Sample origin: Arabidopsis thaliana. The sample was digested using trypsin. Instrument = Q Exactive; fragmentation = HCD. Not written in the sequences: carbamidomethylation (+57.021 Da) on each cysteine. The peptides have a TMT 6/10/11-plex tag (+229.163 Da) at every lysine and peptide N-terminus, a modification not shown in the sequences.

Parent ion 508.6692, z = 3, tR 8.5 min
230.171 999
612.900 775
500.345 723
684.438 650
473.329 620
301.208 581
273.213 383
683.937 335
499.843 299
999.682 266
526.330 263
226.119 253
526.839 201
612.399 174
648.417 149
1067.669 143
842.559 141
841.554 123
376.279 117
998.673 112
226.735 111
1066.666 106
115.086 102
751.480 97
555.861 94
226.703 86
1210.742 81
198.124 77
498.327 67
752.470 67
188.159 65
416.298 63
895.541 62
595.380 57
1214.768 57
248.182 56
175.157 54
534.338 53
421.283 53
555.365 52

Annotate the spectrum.
376.279 -> y1 +K; 473.329 -> y2 +P; 998.673 -> y5 +PAK; 499.843 -> y5²⁺; 612.399 -> y7²⁺ +PQ; 301.208 -> b1 +A; 555.365 -> y6-NH3²⁺; 273.213 -> a1; 498.327 -> a3; 230.171 -> intact tag

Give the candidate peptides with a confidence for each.
APQPAKPK (strong, 90%)

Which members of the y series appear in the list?
y1, y2, y5 and y7.

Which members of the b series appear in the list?
b1.

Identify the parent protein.
Probable elongation factor 1-gamma 2 (At1g57720, Q9FVT2), residues 220 to 227; number of other genes with the same peptide: 3.

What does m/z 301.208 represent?
mz=301.208; ion=b1; description=the first residue (A), charge 1+